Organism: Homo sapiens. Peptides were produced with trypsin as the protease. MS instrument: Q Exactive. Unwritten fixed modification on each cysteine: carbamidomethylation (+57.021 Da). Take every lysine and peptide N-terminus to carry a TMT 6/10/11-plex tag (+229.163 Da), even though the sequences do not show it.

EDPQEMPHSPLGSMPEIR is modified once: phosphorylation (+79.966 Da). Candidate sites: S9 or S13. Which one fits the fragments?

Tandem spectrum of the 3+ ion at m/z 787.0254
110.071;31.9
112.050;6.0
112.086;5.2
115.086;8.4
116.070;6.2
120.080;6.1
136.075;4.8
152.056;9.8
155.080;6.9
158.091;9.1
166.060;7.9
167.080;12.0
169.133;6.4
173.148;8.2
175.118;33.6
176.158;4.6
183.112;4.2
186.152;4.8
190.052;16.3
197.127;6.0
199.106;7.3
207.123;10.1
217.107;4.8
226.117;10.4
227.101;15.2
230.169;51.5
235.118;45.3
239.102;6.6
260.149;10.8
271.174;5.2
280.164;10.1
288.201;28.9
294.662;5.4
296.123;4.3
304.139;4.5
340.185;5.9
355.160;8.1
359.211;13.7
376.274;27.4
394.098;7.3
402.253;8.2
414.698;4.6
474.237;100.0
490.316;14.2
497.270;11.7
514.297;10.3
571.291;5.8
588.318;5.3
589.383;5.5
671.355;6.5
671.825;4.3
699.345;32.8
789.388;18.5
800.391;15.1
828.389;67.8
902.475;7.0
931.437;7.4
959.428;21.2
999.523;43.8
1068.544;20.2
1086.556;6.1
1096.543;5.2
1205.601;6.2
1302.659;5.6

The ions y7 at 789.388, y8 at 902.475 and y9 at 999.523 fit S9 and not S13. The modification is assigned to S9: EDPQEMPHS(ph)PLGSMPEIR.

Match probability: 99%
Explained peaks: 175.118 = y1, 288.201 = y2, 514.297 = y4, 789.388 = y7, 902.475 = y8, 999.523 = y9, 359.211 = b1, 474.237 = b2, 571.291 = b3, 699.345 = b4, 828.389 = b5, 959.428 = b6, 158.091 = y1-NH3, 271.174 = y2-NH3, 497.270 = y4-NH3, 1068.544 = y10-H3PO4, 1205.601 = y11-H3PO4, 1302.659 = y12-H3PO4, 671.355 = a4, 800.391 = a5, 931.437 = a6, 199.106 = int(PE-CO), 207.123 = int(PH-CO), 226.117 = int(PQ), 227.101 = int(PE), 235.118 = int(PH), 340.185 = int(PEI), 355.160 = int(PQE), 110.071 = immonium H, 112.086 = immonium R-NH3, 230.169 = whole tag